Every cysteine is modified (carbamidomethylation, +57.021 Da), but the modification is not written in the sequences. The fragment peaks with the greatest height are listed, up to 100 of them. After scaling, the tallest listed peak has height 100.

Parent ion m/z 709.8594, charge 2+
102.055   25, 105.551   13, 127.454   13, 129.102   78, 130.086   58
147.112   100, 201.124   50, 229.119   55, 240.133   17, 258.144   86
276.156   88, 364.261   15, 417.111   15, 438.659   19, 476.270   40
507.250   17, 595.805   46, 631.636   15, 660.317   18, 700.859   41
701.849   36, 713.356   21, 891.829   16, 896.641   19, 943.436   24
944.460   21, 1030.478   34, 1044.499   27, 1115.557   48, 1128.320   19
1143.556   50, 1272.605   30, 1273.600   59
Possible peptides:
* VEEAQRTESIEK, probability 98%
Precursor error: -0.5 ppm
Bonds covered: 7 of 11
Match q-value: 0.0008
Protein match: High mobility group nucleosome-binding domain-containing protein 3 (Hmgn3, Q9DCB1)
Position in protein: 85-96
Taxon: Mus musculus
Residues whose order the peaks leave open: E3-R6, T7-E8
Peaks accounted for:
- 102.055: immonium E
- 129.102: y1-18
- 130.086: y1-17
- 147.112: y1
- 201.124: a2
- 229.119: b2
- 258.144: y2-18
- 276.156: y2
- 476.270: y4
- 595.805: y10^2
- 660.317: y11^2
- 700.859: precursor-18^2
- 713.356: b6
- 943.436: b8
- 1030.478: b9
- 1143.556: b10
- 1272.605: b11

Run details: Species sampled: Mus musculus. The sample: material: retina; genotype: Pde6b rd10 homozygous; health: retinitis pigmentosa model; time: postnatal day 38; setting: dark rearing to postnatal day 28, then cyclic light rearing for 9 days; sex: male. Proteolytic enzyme: trypsin. Instrument: Q Exactive; fragmentation: HCD.